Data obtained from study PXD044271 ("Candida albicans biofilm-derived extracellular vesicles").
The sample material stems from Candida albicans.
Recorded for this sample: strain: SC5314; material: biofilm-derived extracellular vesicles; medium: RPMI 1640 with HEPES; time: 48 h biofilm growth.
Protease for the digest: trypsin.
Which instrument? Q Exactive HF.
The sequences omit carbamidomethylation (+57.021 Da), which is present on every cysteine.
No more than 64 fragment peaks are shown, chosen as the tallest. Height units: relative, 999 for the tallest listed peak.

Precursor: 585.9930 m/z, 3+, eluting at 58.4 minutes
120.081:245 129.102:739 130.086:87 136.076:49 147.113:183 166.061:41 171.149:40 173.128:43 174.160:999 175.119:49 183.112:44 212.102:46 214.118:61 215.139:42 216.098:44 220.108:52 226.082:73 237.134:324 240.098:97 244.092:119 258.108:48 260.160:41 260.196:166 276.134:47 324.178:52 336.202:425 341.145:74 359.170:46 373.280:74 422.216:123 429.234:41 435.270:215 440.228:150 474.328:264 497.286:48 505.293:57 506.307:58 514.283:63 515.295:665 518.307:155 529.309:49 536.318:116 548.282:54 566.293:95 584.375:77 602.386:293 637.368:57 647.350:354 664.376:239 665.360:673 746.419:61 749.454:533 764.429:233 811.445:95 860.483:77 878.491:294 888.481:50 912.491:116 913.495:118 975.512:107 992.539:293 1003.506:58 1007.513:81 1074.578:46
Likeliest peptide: VHVVTEVNEFQTLLK, probability 99%
Modifications: none; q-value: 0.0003; Source protein: Thioredoxin (TRX1, A0A1D8PU69); Measured neutral mass: 1754.957 Da; Residues whose order the peaks leave open: V1-H2, N8-E9
Annotated peaks: 147.113 (y1+ +K); 260.196 (y2+ +L); 373.280 (y3+ +L); 474.328 (y4+ +T); 602.386 (y5+ +Q); 749.454 (y6+ +F); 992.539 (y8+ +NE); 237.134 (b2+ +VH); 336.202 (b3+ +V); 435.270 (b4+ +V); 536.318 (b5+ +T); 665.360 (b6+ +E); 764.429 (b7+ +V); 1007.513 (b9+ +NE); 129.102 (y1-H2O+); 130.086 (y1-NH3+); 584.375 (y5-H2O+); 860.483 (y7-H2O+); 975.512 (y8-NH3+); 1074.578 (y9-NH3+); 518.307 (b5-H2O+); 647.350 (b6-H2O+); 324.178 (b6-H2O++); 746.419 (b7-H2O+); 637.368 (a6+); 214.118 (int VN); 215.139 (int TL); 216.098 (int NE-CO); 226.082 (int NE-H2O); 244.092 (int NE); 276.134 (int FQ); 429.234 (int VVTE); 120.081 (immonium F)